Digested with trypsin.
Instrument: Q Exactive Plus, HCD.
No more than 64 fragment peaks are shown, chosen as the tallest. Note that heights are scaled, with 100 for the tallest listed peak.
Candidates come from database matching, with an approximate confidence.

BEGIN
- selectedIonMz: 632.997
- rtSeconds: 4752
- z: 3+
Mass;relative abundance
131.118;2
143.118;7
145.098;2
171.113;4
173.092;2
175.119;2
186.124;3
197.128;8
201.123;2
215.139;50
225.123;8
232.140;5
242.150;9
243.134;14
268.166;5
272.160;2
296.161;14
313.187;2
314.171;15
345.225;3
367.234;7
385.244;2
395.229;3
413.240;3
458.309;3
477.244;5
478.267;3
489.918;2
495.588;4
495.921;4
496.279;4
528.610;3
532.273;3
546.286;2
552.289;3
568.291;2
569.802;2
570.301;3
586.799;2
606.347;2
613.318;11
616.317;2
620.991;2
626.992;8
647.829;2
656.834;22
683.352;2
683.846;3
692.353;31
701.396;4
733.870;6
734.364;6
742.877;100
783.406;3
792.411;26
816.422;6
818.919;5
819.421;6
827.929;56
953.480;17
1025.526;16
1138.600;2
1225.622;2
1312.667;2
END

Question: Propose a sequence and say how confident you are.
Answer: EIAVTASSGKHDNELIGR, 0.99

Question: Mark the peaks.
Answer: 143.118 = int AV-CO, 145.098 = int TA-CO, 171.113 = int AV, 173.092 = int TA, 175.119 = y1, 186.124 = int GK, 201.123 = int VT, 215.139 = a2, 225.123 = b2-H2O, 232.140 = y2, 243.134 = b2, 272.160 = int AVT, 296.161 = b3-H2O, 314.171 = b3, 345.225 = y3, 385.244 = a4, 395.229 = b4-H2O, 413.240 = b4, 458.309 = y4, 477.244 = y8 2+, 496.279 = b5-H2O, 528.610 = y15 3+, 552.289 = y16 3+, 569.802 = y10 2+, 570.301 = y10 2+ isotope, 613.318 = y11 2+, 626.992 = prec-H2O 3+, 647.829 = y12-H2O 2+, 656.834 = y12 2+, 683.352 = y13-H2O 2+, 692.353 = y13 2+, 701.396 = y6, 733.870 = y14-H2O 2+, 734.364 = y14-NH3 2+, 742.877 = y14 2+, 783.406 = y15-H2O 2+, 792.411 = y15 2+, 818.919 = y16-H2O 2+, 819.421 = y16-NH3 2+, 827.929 = y16 2+, 953.480 = y8, 1138.600 = y10, 1225.622 = y11, 1312.667 = y12